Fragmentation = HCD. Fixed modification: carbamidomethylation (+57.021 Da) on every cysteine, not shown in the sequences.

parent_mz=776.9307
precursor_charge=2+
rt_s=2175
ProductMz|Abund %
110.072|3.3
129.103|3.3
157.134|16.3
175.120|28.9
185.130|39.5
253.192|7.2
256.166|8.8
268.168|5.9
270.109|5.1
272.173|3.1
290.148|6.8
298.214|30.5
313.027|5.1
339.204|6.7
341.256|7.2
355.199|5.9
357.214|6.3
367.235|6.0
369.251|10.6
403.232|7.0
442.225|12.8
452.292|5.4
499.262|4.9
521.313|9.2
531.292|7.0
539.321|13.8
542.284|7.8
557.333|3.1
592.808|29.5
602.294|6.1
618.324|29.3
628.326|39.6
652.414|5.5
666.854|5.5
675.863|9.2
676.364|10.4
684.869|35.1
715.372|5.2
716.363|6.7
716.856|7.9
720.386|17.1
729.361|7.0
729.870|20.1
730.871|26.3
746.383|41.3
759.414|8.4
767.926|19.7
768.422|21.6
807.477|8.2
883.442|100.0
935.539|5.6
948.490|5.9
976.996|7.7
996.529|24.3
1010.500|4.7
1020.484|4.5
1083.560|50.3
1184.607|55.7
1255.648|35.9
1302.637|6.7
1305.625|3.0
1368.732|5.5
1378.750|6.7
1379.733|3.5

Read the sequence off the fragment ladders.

The precursor ion (m/z 776.9307, charge 2+) has a neutral mass of 1551.847 Da.

We read the y series from the C-terminus, starting from water plus a proton (19.018):
y1 175.120: +156.102 = R
y2 290.148: +115.028 = D
y3 403.232: +113.084 = L/I
y4 531.292: +128.060 = Q
y5 618.324: +87.032 = S
y6 746.383: +128.059 = Q
y7 883.442: +137.059 = H
y8 996.529: +113.087 = L/I
y9 1083.560: +87.031 = S
y10 1184.607: +101.047 = T
y11 1255.648: +71.041 = A
y12 1368.732: +113.084 = L/I
What remains between the final y ion and the whole peptide (MH+)? 184.12 = a gap that may be A + L/I (this step gives no order)

The b series is read from the N-terminus and starts from a proton (1.007):
b2 185.130: +184.123 = a gap that may be A + L/I (this step gives no order)
b3 298.214: +113.084 = L/I
b4 369.251: +71.037 = A
b6 557.333: +188.082 = a gap that may be S + T (this step gives no order)
b8 807.477: +250.144 = a gap that may be H + L/I (this step gives no order)
b9 935.539: +128.062 = Q
b? 1378.750: +443.211 = a stretch that the mass alone does not identify
MH+ minus water minus the last b ion: 156.09 = R

So far the sequence reads <gap 184.123>LATSLHQSQLDR, with masses in place of the unread parts. L stands for leucine or isoleucine, which have the same mass.

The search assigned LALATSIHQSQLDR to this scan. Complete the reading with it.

Gap 184.123 -> LA (184.121)
Its calculated mass is 1551.837 Da, and the precursor gives 1551.847.

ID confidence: 99%
Interpreted peaks:
y7	883.442
y10	1184.607
y9	1083.560
y6	746.383
y11 2+	628.326
b2	185.130
y11	1255.648
y12 2+	684.869
b3	298.214
y10 2+	592.808
y5	618.324
y1	175.120
y8	996.529
precursor-NH3 2+	768.422
precursor-H2O 2+	767.926
y13 2+	720.386
a2	157.134
b6-H2O	539.321
y7 2+	442.225
b4	369.251
y12-H2O 2+ isotope	676.364
y12-H2O 2+	675.863
int ALA	256.166
b8	807.477
y9 2+	542.284
a4	341.256
y4	531.292
y6-NH3	729.361
y3	403.232
y2	290.148
b13	1378.750
int ALAT	357.214
b9	935.539
y12	1368.732
b5-H2O	452.292
imm. H	110.072
b6	557.333